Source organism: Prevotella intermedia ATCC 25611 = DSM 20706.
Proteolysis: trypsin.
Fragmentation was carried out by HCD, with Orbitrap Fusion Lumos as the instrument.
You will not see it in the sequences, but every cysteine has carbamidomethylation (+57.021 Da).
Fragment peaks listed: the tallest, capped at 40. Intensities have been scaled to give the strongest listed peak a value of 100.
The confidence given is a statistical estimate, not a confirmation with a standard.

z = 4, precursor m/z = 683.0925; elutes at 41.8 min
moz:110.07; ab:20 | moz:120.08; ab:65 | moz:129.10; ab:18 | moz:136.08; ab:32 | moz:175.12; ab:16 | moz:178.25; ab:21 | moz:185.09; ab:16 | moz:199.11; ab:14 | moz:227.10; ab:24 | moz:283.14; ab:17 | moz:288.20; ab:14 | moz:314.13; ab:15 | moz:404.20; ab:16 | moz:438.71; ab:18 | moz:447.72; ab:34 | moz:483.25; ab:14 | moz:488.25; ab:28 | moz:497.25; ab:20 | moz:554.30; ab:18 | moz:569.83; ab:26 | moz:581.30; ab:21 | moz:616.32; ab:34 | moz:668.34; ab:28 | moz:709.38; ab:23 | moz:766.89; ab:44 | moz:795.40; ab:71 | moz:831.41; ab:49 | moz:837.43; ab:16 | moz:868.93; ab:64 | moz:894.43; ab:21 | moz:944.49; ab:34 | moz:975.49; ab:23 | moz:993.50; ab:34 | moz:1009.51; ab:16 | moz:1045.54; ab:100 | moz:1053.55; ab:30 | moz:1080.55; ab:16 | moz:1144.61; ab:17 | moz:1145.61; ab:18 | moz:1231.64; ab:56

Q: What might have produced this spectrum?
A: HKDLSPESVFGDSVSVTLYNHELR
Probability: 99%

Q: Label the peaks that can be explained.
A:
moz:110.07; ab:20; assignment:H immonium | moz:120.08; ab:65; assignment:F immonium | moz:129.10; ab:18; assignment:? | moz:136.08; ab:32; assignment:Y immonium | moz:175.12; ab:16; assignment:y1 | moz:178.25; ab:21; assignment:? | moz:185.09; ab:16; assignment:internal-SP | moz:199.11; ab:14; assignment:internal-PE-CO | moz:227.10; ab:24; assignment:internal-PE | moz:283.14; ab:17; assignment:? | moz:288.20; ab:14; assignment:y2 | moz:314.13; ab:15; assignment:internal-SPE | moz:404.20; ab:16; assignment:b7 2+ | moz:438.71; ab:18; assignment:b8-H2O 2+ | moz:447.72; ab:34; assignment:b8 2+ | moz:483.25; ab:14; assignment:? | moz:488.25; ab:28; assignment:b9-H2O 2+ | moz:497.25; ab:20; assignment:b9 2+ | moz:554.30; ab:18; assignment:y4 | moz:569.83; ab:26; assignment:? | moz:581.30; ab:21; assignment:b5 | moz:616.32; ab:34; assignment:y10 2+ | moz:668.34; ab:28; assignment:y5 | moz:709.38; ab:23; assignment:y12 2+ | moz:766.89; ab:44; assignment:y13 2+ | moz:795.40; ab:71; assignment:y14 2+ | moz:831.41; ab:49; assignment:y6 | moz:837.43; ab:16; assignment:? | moz:868.93; ab:64; assignment:y15 2+ | moz:894.43; ab:21; assignment:b8 | moz:944.49; ab:34; assignment:y7 | moz:975.49; ab:23; assignment:b9-H2O | moz:993.50; ab:34; assignment:b9 | moz:1009.51; ab:16; assignment:? | moz:1045.54; ab:100; assignment:y8 | moz:1053.55; ab:30; assignment:? | moz:1080.55; ab:16; assignment:? | moz:1144.61; ab:17; assignment:y9 | moz:1145.61; ab:18; assignment:y9 13C | moz:1231.64; ab:56; assignment:y10

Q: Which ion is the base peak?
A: m/z 1045.54 is due to y8, that is, the last 8 residues (TLYNHELR), charge 1+.

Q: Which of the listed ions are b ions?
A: b5, b7, b8 and b9.